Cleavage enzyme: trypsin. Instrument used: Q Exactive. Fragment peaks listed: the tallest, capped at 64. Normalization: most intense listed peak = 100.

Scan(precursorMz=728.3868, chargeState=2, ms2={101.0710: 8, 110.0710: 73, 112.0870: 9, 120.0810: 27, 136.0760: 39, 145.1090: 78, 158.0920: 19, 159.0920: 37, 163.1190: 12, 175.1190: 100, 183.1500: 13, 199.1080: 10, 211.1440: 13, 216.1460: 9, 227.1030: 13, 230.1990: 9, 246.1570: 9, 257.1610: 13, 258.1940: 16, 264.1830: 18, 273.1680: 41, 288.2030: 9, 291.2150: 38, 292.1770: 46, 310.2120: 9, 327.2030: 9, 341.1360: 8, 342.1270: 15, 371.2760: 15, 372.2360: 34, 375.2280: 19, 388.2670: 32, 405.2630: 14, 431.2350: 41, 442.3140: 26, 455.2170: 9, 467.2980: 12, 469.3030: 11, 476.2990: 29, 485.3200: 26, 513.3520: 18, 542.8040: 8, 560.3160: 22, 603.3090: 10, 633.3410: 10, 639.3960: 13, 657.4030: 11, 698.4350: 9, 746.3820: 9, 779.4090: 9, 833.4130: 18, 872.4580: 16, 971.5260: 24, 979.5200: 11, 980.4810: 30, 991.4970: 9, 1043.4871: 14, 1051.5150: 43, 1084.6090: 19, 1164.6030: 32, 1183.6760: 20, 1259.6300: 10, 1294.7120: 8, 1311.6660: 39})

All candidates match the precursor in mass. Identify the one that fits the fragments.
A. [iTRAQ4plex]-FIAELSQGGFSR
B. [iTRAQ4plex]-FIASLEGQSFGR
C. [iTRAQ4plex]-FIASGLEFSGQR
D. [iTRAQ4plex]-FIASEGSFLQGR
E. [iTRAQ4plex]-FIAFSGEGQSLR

Candidate E, [iTRAQ4plex]-FIAFSGEGQSLR. Ion types: b and y; matched: 7 for A, 7 for B, 7 for C, 7 for D and 11 for E.

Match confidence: firm, 99%
Peaks accounted for: {"y1": 175.1190, "tag ion": 145.1090, "b1": 292.1770, "y10": 1051.5150, "y11": 1164.6030, "y9": 980.4810, "b3": 476.2990, "imm(F)": 120.0810, "y5": 560.3160, "y1-NH3": 158.0920, "y8": 833.4130, "a1": 264.1830, "b2": 405.2630, "imm(R-NH3)": 112.0870, "y2": 288.2030, "y7": 746.3820, "imm(Q)": 101.0710}